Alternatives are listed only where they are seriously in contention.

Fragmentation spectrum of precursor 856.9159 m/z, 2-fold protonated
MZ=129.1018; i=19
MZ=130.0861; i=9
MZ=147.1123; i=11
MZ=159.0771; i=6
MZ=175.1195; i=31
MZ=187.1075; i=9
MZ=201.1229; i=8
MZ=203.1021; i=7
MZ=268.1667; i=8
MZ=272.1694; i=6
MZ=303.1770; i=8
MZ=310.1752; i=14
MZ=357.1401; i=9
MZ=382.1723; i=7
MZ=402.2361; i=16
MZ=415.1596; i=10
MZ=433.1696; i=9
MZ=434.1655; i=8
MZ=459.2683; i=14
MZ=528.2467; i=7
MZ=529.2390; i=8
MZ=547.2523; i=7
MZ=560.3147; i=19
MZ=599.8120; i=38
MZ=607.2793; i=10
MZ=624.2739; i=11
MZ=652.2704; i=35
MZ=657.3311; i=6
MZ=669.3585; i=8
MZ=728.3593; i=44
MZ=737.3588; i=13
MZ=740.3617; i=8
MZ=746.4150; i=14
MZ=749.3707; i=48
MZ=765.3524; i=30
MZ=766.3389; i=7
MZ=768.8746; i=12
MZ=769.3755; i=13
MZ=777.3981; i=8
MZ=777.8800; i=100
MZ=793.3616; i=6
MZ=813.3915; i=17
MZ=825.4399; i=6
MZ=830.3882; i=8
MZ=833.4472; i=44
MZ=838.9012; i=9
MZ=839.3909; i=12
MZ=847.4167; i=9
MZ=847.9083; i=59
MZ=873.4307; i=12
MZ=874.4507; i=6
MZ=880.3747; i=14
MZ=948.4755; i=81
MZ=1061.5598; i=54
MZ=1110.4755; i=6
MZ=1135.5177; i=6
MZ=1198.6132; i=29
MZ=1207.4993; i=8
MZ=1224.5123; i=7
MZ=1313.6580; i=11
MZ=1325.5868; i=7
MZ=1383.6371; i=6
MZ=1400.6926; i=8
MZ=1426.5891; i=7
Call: SAGPSDHIDSSVTGVQR
Confidence: 0.99
Other contenders: none in contention
Matched intensity: 70% | Bonds covered: 14 of 16 | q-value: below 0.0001 | Neutral mass: 1711.817 Da | Order taken from the database: S11-V12, G14-V15
Interpreted peaks: 175.12 y1, 303.18 y2, 459.27 y4, 560.31 y5, 746.42 y7, 833.45 y8, 948.48 y9, 1061.56 y10, 1198.61 y11, 599.81 y11++, 1313.66 y12, 657.33 y12++, 1400.69 y13, 749.37 y14++, 777.88 y15++, 813.39 y16++, 159.08 b2, 652.27 b7, 765.35 b8, 880.37 b9, 1383.64 y13-NH3, 740.36 y14-H2O++, 768.87 y15-H2O++, 769.38 y15-NH3++, 382.17 b5-H2O, 624.27 a7, 737.36 a8, 847.91 precursor-H2O++, 187.11 internal SV, 201.12 internal VT, 357.14 internal GPSD

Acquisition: Species listed for the study: Homo sapiens and Mus musculus. Proteins were cut into peptides with trypsin. Mass spectrometer: Q Exactive.